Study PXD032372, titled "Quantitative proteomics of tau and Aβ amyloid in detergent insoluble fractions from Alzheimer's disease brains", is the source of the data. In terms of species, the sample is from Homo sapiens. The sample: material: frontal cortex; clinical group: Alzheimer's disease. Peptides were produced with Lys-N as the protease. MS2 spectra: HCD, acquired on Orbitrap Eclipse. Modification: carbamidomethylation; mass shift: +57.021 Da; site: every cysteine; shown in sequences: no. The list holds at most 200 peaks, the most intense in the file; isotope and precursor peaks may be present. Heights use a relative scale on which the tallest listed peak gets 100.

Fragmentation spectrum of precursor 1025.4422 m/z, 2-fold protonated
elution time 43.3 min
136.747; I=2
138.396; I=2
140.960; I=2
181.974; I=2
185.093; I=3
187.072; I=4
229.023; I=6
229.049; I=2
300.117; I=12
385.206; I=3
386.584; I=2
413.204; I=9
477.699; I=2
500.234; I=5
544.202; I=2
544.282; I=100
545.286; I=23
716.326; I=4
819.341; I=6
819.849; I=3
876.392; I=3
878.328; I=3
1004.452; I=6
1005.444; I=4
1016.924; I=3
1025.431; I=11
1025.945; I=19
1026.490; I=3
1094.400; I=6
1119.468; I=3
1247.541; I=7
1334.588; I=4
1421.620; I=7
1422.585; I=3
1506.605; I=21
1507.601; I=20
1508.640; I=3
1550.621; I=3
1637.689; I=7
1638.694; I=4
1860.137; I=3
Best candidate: (+42.01)-AADISESSGADCKGDPRNSA
Est. probability: 99%
Also possible: none
Calculated monoisotopic mass: 2048.8705 Da | Precursor error: -0.3 ppm | Backbone bonds with an ion: 11 of 19 | Order not shown by the fragments: A1-A2, G9-A10, C12-K13, G14-D15, P16-A20
Marked peaks:
* 544.282 = y(5)+
* 716.326 = y(7)+
* 1004.452 = y(9)+
* 1119.468 = y(10)+
* 1247.541 = y(12)+
* 1334.588 = y(13)+
* 1421.620 = y(14)+
* 1550.621 = y(15)+
* 1637.689 = y(16)+
* 819.341 = y(16)++
* 185.093 = b(2)+
* 300.117 = b(3)+
* 413.204 = b(4)+
* 500.234 = b(5)+
* 1506.605 = b(15)+
* 385.206 = a(4)+
* 1016.924 = prec-NH3++
* 187.072 = internal-AD
* 545.286 = y(5)+ iso1
* 819.849 = y(16)++ iso1
* 1507.601 = b(15)+ iso1
* 1638.694 = y(16)+ iso1